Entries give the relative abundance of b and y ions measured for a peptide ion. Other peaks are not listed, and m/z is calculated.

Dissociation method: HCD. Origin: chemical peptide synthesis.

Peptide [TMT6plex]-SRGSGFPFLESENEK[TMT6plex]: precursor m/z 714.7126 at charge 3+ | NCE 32
237.155 10 b2++
310.184 30 y3++
337.693 30 b5++
376.276 360 y1
411.227 150 b6++
418.222 30 y5++
459.753 350 b7++
473.303 10 b2
482.743 10 y6++
505.318 230 y2
533.288 689 b8++
539.285 20 y7++
589.830 659 b9++
619.361 509 y3
654.351 999 b10++
661.346 90 y9++
674.378 20 b5
697.867 340 b11++
748.404 370 y4
762.388 300 b12++
763.390 70 y11++
819.410 180 b13++
821.447 230 b6
835.436 679 y5
883.931 120 b14++
964.478 490 y6
1065.568 180 b8
1077.562 170 y7
1178.652 80 b9
1224.631 50 y8
1307.695 90 b10
1321.684 30 y9
1394.727 10 b11
1523.769 20 b12

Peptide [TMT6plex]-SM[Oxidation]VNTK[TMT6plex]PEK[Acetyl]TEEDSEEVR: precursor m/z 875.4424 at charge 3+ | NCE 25
175.119 240 y1
274.187 849 y2
317.202 70 b1
403.230 130 y3
464.238 60 b2
568.331 999 b6++
619.305 709 y5
681.379 320 b8++
734.332 70 y6
745.336 80 y12++
766.431 170 b9++
863.374 110 y7
881.477 200 b11++
945.998 130 b12++
1003.511 659 b13++
1031.510 80 y15++
1081.045 80 y16++
1111.549 120 b15++
1176.070 420 b16++
1225.604 150 b17++
1263.570 100 y10
1489.665 160 y12

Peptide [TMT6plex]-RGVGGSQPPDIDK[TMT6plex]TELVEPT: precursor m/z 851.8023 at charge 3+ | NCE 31
120.066 120 y1
217.118 999 y2
346.161 40 y3
372.222 10 b6++
386.271 30 b1
436.251 280 b7++
484.777 140 b8++
533.304 10 b9++
542.361 20 b3
590.817 340 b10++
599.383 20 b4
647.359 40 b11++
704.873 120 b12++
743.436 40 b6
841.956 50 y13++
871.495 320 b7
883.502 40 b13++
934.026 20 b14++
998.547 270 b15++
1055.089 290 b16++
1104.623 270 b17++
1145.661 20 y8
1169.144 480 b18++
1180.627 80 b10
1260.688 10 y9
1373.773 10 y10
1408.738 50 b12

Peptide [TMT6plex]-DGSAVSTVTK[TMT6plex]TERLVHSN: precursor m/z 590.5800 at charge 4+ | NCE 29
133.061 200 y1
220.093 266 y2
345.197 266 b1
427.728 67 y7++
489.251 133 b3
560.288 999 b4
567.655 200 y13+++
635.367 266 b14+++
656.880 133 y9++
659.356 266 b5
668.389 533 b15+++
702.909 67 b10++
707.404 333 y10++
714.076 599 b16+++
743.086 67 b17+++
746.388 67 b6
756.938 200 y11++
807.462 200 y12++
850.978 400 y13++

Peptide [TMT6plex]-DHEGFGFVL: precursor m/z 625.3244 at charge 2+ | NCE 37
132.102 10 y1
231.170 60 y2
334.664 270 b4++
345.197 50 b1
408.198 170 b5++
436.709 999 b6++
482.256 120 b2
510.243 60 b7++
611.299 70 b3
668.320 80 b4
815.389 40 b5
872.410 160 b6
1019.478 50 b7

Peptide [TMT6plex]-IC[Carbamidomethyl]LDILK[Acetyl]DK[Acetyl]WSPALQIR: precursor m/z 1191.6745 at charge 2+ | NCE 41
175.119 240 y1
288.203 50 y2
343.254 420 b1
416.262 70 y3
503.285 370 b2
529.346 60 y4
600.383 20 y5
616.369 90 b3
697.436 210 y6
731.396 999 b4
784.468 120 y7
799.944 10 b10++
843.460 30 b11++
844.480 230 b5
957.564 140 b6
970.547 90 y8
1127.670 60 b7
1140.652 380 y9
1242.697 90 b8
1255.679 70 y10
1412.802 30 b9
1425.785 50 y11
1538.869 50 y12
1651.953 60 y13
1766.980 20 y14
1880.064 10 y15

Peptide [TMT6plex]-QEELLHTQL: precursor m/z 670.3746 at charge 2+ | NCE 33
260.160 50 y2
361.208 100 y3
487.271 60 b2
490.274 609 b6++
498.267 190 y4
540.798 599 b7++
604.827 450 b8++
616.314 200 b3
729.398 420 b4
842.482 999 b5
979.541 170 b6

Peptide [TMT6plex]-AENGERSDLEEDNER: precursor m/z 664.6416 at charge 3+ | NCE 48
175.119 999 y1
301.207 290 b1
304.162 130 y2
418.204 609 y3
430.250 300 b2
443.733 60 b6++
487.249 10 b7++
533.231 110 y4
544.293 130 b3
544.762 330 b8++
601.314 170 b4
662.274 90 y5
665.825 60 b10++
730.357 130 b5
787.860 50 b12++
791.317 70 y6
846.359 10 y14++
904.401 100 y7
1019.428 20 y8
1106.460 40 y9

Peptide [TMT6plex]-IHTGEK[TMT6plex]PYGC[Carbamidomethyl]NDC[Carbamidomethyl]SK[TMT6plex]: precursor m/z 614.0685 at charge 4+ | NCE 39
232.158 20 y2++
240.660 110 b2++
291.184 80 b3++
312.173 50 y3++
319.695 90 b4++
343.254 310 b1
375.566 330 b6+++
376.276 559 y1
384.216 170 b5++
407.917 100 b7+++
462.271 40 b8+++
463.308 929 y2
480.313 260 b2
481.278 40 b9+++
534.622 10 b10+++
562.845 999 b6++
572.636 20 b11+++
581.361 30 b3
610.978 60 b12+++
611.371 30 b7++
623.338 410 y3
638.382 20 b4
665.292 10 y9++
692.903 120 b8++
721.414 120 b9++
738.365 130 y4
767.425 100 b5
801.429 30 b10++
843.921 40 y10++
852.408 50 y5
858.451 40 b11++
915.964 50 b12++
1069.460 20 y7

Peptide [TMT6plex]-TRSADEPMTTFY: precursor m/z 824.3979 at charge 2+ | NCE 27
182.081 70 y1
329.150 310 y2
331.218 20 b1
430.197 30 y3
445.232 160 b6++
487.319 20 b2
493.759 110 b7++
531.245 20 y4
559.279 270 b8++
609.803 519 b9++
645.388 30 b4
660.327 999 b10++
733.861 739 b11++
759.338 120 y6
760.415 519 b5
888.381 80 y7
889.458 340 b6
1117.551 240 b8
1218.599 200 b9
1319.646 240 b10
1466.715 40 b11